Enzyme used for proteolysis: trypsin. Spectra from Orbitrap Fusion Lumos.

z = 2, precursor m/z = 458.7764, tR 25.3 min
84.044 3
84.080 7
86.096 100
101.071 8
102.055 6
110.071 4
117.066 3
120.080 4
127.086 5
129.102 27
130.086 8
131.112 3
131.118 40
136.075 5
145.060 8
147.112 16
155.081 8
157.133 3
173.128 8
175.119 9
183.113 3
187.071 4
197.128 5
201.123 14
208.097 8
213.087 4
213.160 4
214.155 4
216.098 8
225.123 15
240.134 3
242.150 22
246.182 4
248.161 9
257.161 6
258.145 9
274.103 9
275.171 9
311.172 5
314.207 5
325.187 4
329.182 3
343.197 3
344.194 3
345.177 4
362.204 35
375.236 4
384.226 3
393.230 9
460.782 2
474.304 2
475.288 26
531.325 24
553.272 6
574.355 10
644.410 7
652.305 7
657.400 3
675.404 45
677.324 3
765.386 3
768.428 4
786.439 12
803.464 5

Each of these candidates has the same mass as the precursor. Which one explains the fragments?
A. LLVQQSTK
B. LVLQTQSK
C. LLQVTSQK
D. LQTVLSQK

Answer: D
Matched b and y ions per candidate: 3 for A, 4 for B, 4 for C and 9 for D.

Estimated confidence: high, 99%
Identified fragments:
m/z 86.10: imm. L/I
m/z 675.40: y6
m/z 362.20: y3
m/z 129.10: y1-H2O
m/z 475.29: y4
m/z 242.15: b2
m/z 147.11: y1
m/z 225.12: b2-NH3
m/z 201.12: int. TV
m/z 786.44: y7-NH3
m/z 574.36: y5
m/z 258.15: y2-NH3
m/z 393.23: y7-H2O++
m/z 275.17: y2
m/z 101.07: imm. Q
m/z 130.09: y1-NH3
m/z 216.10: int. SQ
m/z 173.13: int. TV-CO
m/z 84.08: imm. K-NH3
m/z 257.16: y2-H2O
m/z 311.17: int. QTV-H2O
m/z 803.46: y7
m/z 314.21: int. TVL
m/z 345.18: y3-NH3
m/z 325.19: b3-H2O
m/z 214.16: a2
m/z 213.16: int. VL
m/z 343.20: b3
m/z 84.04: imm. Q-NH3
m/z 344.19: y3-H2O
m/z 329.18: int. QTV
m/z 183.11: int. TV-H2O
Probable co-eluting peptide: SGEIGVVTR (2+), giving b2 145.06, y1 175.12, b3 274.10, y3 375.24, y4 474.30, y5 531.33, y6 644.41